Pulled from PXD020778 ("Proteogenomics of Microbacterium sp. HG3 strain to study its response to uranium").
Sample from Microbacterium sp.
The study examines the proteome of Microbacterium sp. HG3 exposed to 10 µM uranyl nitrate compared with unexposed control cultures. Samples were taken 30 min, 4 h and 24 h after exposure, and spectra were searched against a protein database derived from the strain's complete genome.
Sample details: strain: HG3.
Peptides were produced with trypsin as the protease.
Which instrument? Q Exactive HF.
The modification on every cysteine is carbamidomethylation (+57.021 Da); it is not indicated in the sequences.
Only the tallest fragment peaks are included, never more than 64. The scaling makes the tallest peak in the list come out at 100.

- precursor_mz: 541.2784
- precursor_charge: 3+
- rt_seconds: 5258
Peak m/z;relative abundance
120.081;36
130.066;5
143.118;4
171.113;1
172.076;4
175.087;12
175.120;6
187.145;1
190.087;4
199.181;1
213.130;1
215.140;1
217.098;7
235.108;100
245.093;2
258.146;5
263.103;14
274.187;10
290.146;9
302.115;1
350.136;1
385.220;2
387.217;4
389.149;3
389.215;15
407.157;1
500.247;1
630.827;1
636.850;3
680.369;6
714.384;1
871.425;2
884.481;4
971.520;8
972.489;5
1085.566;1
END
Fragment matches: 274.187 is y2+ +RV, 389.215 is y3+ +D, 387.217 is y6++ +IRD, 636.850 is y11++, 680.369 is y12++ +S, 263.103 is b2+ +DF, 350.136 is b3+ +S, 407.157 is b4+ +G, 871.425 is y7-NH3+, 1085.566 is y9-NH3+, 245.093 is b2-H2O+, 389.149 is b4-H2O+, 235.108 is a2+, 143.118 is internal GI-CO, 171.113 is internal GI, 187.145 is internal IT-CO, 215.140 is internal IT, 258.146 is internal SGI, 385.220 is internal DIR, 500.247 is internal DIRD, 120.081 is immonium F
Assignment: DFSGIITDIRDDRV
Match confidence: 90%
Not ruled out: none close
Monoisotopic mass: 1620.8107 Da | Intensity explained: 75% | Residues whose order the peaks leave open: D1-F2, I5-D8, I9-D11, R13-V14